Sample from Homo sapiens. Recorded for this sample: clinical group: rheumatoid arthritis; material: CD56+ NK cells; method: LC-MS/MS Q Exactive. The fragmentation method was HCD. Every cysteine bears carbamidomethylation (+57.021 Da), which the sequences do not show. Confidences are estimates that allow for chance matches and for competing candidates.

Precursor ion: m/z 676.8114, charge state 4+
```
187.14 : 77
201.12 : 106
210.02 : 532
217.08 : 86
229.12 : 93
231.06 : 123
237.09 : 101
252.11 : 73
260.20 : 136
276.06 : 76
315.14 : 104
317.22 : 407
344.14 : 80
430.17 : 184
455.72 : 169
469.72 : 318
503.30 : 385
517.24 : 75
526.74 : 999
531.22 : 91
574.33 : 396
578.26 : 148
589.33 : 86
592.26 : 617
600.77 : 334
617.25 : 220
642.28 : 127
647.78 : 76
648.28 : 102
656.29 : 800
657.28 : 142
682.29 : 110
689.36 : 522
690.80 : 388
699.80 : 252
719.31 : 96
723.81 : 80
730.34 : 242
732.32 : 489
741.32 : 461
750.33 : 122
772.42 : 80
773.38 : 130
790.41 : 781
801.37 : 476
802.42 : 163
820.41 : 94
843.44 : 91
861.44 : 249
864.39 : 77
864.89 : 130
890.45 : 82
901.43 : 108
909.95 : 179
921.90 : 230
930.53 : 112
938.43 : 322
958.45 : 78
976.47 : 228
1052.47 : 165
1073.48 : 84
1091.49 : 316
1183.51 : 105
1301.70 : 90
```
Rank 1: SDREEIAHNMQSTLDDATDAWGIK isolated at M+1
Conf.: 0.90
Also possible: none
PTMs: none
Chemical formula: C112H175N33O43S
Monoisotopic mass: 2702.2242 Da
Backbone bonds with an ion: 18 of 23
Protein match: Stomatin (STOM, P27105)
Protein positions: 165-188
Neutral mass: 2703.216 Da (M+1 peak)
Order not shown by the fragments: S1-E5, I23-K24
Peak labels: 526.74 b9++, 656.29 b11++, 790.41 y7, 592.26 b10++, 689.36 y6, 801.37 b7, 741.32 b13-H2O++, 317.22 y3, 574.33 y5, 690.80 b12-H2O++, 503.30 y4, 938.43 b8, 469.72 b8++, 1091.49 y10, 699.80 b12++, 861.44 y8, 730.34 b6, 921.90 b16++, 976.47 y9, 617.25 b5, 430.17 int. DAWG, 1052.47 b9, 260.20 y2, 864.89 b15++ 13C, 773.38 y7-NH3, 231.06 int. DD, 750.33 b13++, 201.12 int. LD-CO, 1183.51 b10, 315.14 int. AWG, 648.28 b11-NH3++ 13C, 229.12 int. LD, 843.44 y8-H2O, 217.08 int. TD, 1073.48 y10-H2O, 344.14 int. LDD, 864.39 b15++, 647.78 b11-NH3++, 252.11 int. HN